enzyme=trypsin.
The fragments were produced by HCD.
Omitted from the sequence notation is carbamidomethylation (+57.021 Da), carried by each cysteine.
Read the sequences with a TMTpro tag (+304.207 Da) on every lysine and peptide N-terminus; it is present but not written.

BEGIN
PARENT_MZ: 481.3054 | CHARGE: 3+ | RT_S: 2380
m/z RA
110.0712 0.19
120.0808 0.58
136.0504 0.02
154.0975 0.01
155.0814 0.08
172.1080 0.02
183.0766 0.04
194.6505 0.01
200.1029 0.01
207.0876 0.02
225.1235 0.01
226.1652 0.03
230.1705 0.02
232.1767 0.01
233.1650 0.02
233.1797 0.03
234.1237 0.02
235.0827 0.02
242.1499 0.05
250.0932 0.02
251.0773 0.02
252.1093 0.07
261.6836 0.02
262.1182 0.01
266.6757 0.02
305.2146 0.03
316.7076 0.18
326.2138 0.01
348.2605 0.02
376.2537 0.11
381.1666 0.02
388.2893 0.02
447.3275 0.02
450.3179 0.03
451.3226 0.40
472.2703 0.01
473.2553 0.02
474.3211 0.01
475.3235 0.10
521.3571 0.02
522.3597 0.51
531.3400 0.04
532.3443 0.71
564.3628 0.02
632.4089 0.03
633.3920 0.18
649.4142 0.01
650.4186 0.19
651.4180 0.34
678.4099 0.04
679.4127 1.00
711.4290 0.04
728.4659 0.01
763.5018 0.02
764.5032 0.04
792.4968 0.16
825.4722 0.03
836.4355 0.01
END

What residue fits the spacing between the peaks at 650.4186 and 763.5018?
Observed difference: 113.0832. Matching residue: leucine or isoleucine (L/I). Residue mass: 113.0841.

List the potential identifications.
1. AVGFIQAK	near certain, 99%

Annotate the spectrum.
120.08 = immonium F | 172.11 = internal-QA-CO | 200.10 = internal-QA | 226.17 = y1++ | 242.15 = internal-IQ | 261.68 = y2++ | 305.21 = tag ion | 348.26 = a1 | 376.25 = b1 | 447.33 = a2 | 451.32 = y1 | 475.32 = b2 | 522.36 = y2 | 532.34 = b3 | 632.41 = y3-H2O | 633.39 = y3-NH3 | 650.42 = y3 | 651.42 = a4 | 679.41 = b4 | 763.50 = y4 | 764.50 = a5 | 792.50 = b5

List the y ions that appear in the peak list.
y1, y2, y3 and y4.

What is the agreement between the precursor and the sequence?
A theoretical m/z of 481.3056 puts the error at -0.4 ppm.

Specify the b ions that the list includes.
b1, b2, b3, b4 and b5.

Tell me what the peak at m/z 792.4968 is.
That's b5 at m/z 792.4968, in other words the first 5 residues (AVGFI), charge 1+.